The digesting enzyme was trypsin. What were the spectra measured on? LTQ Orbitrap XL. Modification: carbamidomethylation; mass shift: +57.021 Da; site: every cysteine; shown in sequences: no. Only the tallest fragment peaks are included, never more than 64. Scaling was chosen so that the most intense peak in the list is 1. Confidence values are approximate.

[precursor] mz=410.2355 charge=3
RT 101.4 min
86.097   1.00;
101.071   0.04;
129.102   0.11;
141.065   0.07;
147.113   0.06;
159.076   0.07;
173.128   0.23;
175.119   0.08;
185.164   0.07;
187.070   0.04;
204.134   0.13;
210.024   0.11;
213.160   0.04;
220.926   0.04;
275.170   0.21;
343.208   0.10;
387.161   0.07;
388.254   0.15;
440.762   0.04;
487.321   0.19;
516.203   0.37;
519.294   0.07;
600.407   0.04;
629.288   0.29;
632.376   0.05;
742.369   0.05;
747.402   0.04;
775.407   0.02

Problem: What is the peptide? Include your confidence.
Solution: RDDEIIVIAGK 0.99

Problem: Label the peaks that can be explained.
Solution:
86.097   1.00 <immonium L/I>;
101.071   0.04 <unassigned>;
129.102   0.11 <y1-H2O+>;
141.065   0.07 <unassigned>;
147.113   0.06 <y1+>;
159.076   0.07 <unassigned>;
173.128   0.23 <unassigned>;
175.119   0.08 <unassigned>;
185.164   0.07 <int IV-CO>;
187.070   0.04 <unassigned>;
204.134   0.13 <y2+>;
210.024   0.11 <unassigned>;
213.160   0.04 <int IV>;
220.926   0.04 <unassigned>;
275.170   0.21 <y3+>;
343.208   0.10 <unassigned>;
387.161   0.07 <b3+>;
388.254   0.15 <y4+>;
440.762   0.04 <unassigned>;
487.321   0.19 <y5+>;
516.203   0.37 <b4+>;
519.294   0.07 <unassigned>;
600.407   0.04 <y6+>;
629.288   0.29 <b5+>;
632.376   0.05 <unassigned>;
742.369   0.05 <b6+>;
747.402   0.04 <unassigned>;
775.407   0.02 <unassigned>

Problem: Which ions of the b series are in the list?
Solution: b3, b4, b5 and b6.